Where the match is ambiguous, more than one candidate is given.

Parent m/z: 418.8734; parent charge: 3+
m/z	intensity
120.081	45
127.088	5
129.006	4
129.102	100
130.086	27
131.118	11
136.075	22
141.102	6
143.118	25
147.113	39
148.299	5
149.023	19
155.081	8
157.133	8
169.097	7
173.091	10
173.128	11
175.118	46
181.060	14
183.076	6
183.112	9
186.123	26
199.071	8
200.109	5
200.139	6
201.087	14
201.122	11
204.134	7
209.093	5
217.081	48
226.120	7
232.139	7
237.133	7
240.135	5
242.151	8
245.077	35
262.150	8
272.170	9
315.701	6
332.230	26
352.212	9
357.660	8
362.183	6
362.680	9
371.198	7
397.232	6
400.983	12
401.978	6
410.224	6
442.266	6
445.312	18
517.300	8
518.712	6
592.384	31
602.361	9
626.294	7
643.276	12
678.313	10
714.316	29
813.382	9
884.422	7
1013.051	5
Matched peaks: 175.118: y1, 262.150: y2, 200.109: y3(2+), 643.276: y5, 714.316: y6, 357.660: y6(2+), 813.382: y7, 884.422: y8, 242.151: b2, 371.198: b3
Peptide call: LQEAVADEHSR (high, 99%)
Modifications: none | Theoretical neutral mass: 1253.6000 Da | Bonds covered: 8 of 10 | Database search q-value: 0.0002 | Order not fixed by the main ion series: L1-Q2, D7-E8

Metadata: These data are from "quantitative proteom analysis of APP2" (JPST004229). Species sampled: Arabidopsis thaliana. Proteolysis was carried out with trypsin. Which instrument and fragmentation? Orbitrap Exploris 480 and HCD.